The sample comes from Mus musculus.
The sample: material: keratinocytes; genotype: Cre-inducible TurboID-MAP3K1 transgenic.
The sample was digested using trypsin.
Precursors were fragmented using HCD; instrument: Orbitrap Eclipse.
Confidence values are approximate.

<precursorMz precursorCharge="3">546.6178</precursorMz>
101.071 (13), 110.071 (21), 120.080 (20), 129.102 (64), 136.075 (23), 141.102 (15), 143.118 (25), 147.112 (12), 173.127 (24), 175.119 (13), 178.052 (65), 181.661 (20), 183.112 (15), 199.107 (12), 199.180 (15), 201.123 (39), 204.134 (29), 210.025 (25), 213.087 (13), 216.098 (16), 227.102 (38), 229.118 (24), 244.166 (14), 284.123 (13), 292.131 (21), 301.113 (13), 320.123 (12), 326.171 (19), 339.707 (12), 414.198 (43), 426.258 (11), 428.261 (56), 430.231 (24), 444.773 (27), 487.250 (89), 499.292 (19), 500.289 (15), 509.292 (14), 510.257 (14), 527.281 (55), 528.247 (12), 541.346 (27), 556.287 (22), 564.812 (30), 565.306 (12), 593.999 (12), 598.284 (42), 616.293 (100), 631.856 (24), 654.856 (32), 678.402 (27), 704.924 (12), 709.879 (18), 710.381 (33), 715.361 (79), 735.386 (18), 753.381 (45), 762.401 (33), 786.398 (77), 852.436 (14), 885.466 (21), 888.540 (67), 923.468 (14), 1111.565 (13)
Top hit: LDANIPEVAVEGPEGK, 0.99
Mods: none
Formula: C71H116N18O26
Calculated mass: 1636.8308 Da
Matched intensity: 49%
From protein: AHNAK nucleoprotein (Ahnak, E9Q616)
Position in protein: 2337-2352
Measured neutral mass: 1636.832 Da
Residues the ladder does not order: L1-D2, A3-N4, P6-E7, P13-E14
Fragment annotation:
101.071 (13) = unknown, 110.071 (21) = unknown, 120.080 (20) = unknown, 129.102 (64) = y1-H2O, 136.075 (23) = unknown, 141.102 (15) = unknown, 143.118 (25) = unknown, 147.112 (12) = y1, 173.127 (24) = unknown, 175.119 (13) = unknown, 178.052 (65) = unknown, 181.661 (20) = unknown, 183.112 (15) = unknown, 199.107 (12) = int. PE-CO, 199.180 (15) = unknown, 201.123 (39) = a2, 204.134 (29) = y2, 210.025 (25) = unknown, 213.087 (13) = unknown, 216.098 (16) = unknown, 227.102 (38) = int. PE, 229.118 (24) = b2, 244.166 (14) = unknown, 284.123 (13) = int. EGP, 292.131 (21) = unknown, 301.113 (13) = int. DAN, 320.123 (12) = unknown, 326.171 (19) = int. PEV, 339.707 (12) = unknown, 414.198 (43) = b4, 426.258 (11) = unknown, 428.261 (56) = unknown, 430.231 (24) = y4, 444.773 (27) = unknown, 487.250 (89) = y5, 499.292 (19) = unknown, 500.289 (15) = unknown, 509.292 (14) = unknown, 510.257 (14) = b5-NH3, 527.281 (55) = b5, 528.247 (12) = unknown, 541.346 (27) = unknown, 556.287 (22) = y11++, 564.812 (30) = unknown, 565.306 (12) = unknown, 593.999 (12) = unknown, 598.284 (42) = y6-H2O, 616.293 (100) = y6, 631.856 (24) = unknown, 654.856 (32) = unknown, 678.402 (27) = unknown, 704.924 (12) = unknown, 709.879 (18) = unknown, 710.381 (33) = unknown, 715.361 (79) = y7, 735.386 (18) = unknown, 753.381 (45) = b7, 762.401 (33) = unknown, 786.398 (77) = y8, 852.436 (14) = unknown, 885.466 (21) = y9, 888.540 (67) = unknown, 923.468 (14) = unknown, 1111.565 (13) = y11
Likely interfering peptide: LSQYQEPIHLPGVR, 3+, precursor 546.30. Ions: y1 175.119, y4 428.261, y5 541.346, y6 678.402, y8 888.540